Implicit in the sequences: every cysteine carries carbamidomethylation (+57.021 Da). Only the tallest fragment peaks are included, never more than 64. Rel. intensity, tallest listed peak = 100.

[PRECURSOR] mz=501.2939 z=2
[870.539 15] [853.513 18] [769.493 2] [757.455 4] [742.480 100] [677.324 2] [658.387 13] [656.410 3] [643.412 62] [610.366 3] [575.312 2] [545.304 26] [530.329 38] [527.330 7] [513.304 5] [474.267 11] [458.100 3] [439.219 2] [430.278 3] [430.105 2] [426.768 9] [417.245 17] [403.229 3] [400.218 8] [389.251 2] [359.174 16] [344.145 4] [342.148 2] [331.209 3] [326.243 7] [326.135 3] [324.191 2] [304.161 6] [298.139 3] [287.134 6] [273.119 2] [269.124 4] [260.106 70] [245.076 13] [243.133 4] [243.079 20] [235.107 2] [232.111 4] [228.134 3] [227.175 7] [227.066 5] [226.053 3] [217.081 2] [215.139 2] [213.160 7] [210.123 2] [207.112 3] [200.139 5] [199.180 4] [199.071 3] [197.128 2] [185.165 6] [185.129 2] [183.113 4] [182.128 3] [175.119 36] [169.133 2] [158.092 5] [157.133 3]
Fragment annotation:
175.12: y1 +R
304.16: y2 +E
417.25: y3 +L
530.33: y4 +L
643.41: y5 +I
742.48: y6 +V
870.54: y7 +Q
260.11: b2 +MQ
359.17: b3 +V
158.09: y1-NH3
287.13: y2-NH3
400.22: y3-NH3
513.30: y4-NH3
853.51: y7-NH3
426.77: y7-H2O++
243.08: b2-NH3
342.15: b3-NH3
232.11: a2
185.17: internal VI-CO
199.18: internal IL-CO
200.14: internal QV-CO
213.16: internal VI
215.14: internal LE-CO
227.18: internal IL
228.13: internal QV
243.13: internal LE
326.24: internal VIL
Likeliest peptide: MQVILLER
How sure: secure, 99%
Could also be: none
Modifications: none | Formula: C44H80N12O12S | Calculated monoisotopic mass: 1000.5739 Da | Matched intensity: 75% | Cleavages seen: 7 of 7 | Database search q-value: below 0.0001 | Protein: Large ribosomal subunit protein bL9 (rplI, Q5LR48) | Taxon: Ruegeria pomeroyi | Precursor neutral mass: 1000.573 Da | Stretches of unproven order: none

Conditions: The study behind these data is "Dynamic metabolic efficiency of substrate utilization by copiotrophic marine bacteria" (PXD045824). The study covers Alteromonas macleodii and Ruegeria pomeroyi DSS-3. Conditions of this sample: strain: DSS-3; material: cells; medium: acetate. For digestion, trypsin was used. The mass spectrometer was Orbitrap Fusion.